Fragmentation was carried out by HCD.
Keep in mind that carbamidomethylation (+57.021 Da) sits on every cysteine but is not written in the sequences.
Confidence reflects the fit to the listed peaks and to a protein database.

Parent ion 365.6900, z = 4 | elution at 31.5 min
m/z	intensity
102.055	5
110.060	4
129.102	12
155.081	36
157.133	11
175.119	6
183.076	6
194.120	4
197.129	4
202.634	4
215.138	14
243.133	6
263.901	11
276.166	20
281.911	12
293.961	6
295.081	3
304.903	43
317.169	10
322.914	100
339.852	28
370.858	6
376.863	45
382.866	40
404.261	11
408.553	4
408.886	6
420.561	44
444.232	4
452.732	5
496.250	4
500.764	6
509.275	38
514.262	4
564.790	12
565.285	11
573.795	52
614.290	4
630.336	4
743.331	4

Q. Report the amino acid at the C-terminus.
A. R (arginine).

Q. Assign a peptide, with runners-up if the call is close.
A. EALELRDNDKTR
Confidence: 90%

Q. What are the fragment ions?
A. y9^2 (573.80) | y10^3 (420.56) | y9^3 (382.87) | y8^2 (509.28) | y8^3 (339.85) | y2 (276.17) | int. LE-CO (215.14) | y9-H2O^2 (564.79) | y3 (404.26) | y9-NH3^2 (565.29) | y5^2 (317.17) | y1 (175.12) | int. LE (243.13) | b2-H2O (183.08) | y8-NH3^2 (500.76) | a1 (102.06) | y7^2 (452.73) | y3^2 (202.63) | y3-NH3^2 (194.12) | y10^2 (630.34) | int. ELRD (514.26)

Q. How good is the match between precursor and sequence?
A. Calculation gives m/z 365.6929, hence an error of -8.1 ppm.

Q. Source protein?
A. Alpha-enolase (ENO1, P06733), residues 45 to 56.

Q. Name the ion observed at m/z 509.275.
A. That's y8^2 at m/z 509.275, in other words the last 8 residues (LRDNDKTR), charge 2+.

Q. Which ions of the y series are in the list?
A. y1, y2, y3, y5, y7, y8, y9 and y10.